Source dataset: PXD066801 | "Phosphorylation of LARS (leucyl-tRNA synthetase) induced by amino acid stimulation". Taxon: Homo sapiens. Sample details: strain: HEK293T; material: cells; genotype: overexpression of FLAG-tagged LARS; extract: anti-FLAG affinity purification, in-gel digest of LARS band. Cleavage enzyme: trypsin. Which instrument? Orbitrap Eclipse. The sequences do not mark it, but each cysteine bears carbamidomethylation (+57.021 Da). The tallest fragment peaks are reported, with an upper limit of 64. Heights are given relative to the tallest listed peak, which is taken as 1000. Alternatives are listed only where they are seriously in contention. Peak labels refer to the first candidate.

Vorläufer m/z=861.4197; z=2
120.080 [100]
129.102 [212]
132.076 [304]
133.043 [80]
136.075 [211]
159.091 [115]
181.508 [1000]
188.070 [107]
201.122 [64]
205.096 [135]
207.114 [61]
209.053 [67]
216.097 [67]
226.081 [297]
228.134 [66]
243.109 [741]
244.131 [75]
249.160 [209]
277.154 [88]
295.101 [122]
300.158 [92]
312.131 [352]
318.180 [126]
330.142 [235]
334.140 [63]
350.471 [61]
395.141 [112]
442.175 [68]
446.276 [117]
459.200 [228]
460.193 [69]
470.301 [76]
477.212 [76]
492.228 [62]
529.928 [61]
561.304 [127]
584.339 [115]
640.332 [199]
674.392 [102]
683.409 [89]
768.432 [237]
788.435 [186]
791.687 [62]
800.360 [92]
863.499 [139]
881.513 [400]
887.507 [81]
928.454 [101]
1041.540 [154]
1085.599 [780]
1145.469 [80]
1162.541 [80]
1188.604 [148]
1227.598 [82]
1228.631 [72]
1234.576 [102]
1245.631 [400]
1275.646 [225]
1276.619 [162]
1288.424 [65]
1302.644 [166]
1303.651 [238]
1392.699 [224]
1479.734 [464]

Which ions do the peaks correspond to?
120.080,immonium F
133.043,immonium C(cam)
159.091,immonium W
201.122,TV internal
205.096,y1+
216.097,QS internal
226.081,b2-NH3+
228.134,NL internal
243.109,b2+
244.131,DK internal
312.131,b3-H2O+
318.180,y2+
330.142,b3+
395.141,SFC internal
446.276,y3+
459.200,b4-H2O+
470.301,LDKL internal
477.212,b4+
561.304,y4+
640.332,PTVNLD internal
674.392,y5+
788.435,y6+
887.507,y7+
1085.599,y9+
1245.631,y10+
1392.699,y11+
1479.734,y12+

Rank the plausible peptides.
NQSFCPTVNLDKLW (near certain, 99%)

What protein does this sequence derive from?
Large ribosomal subunit protein uL15 (RPL27A, P46776), residues 66 to 79.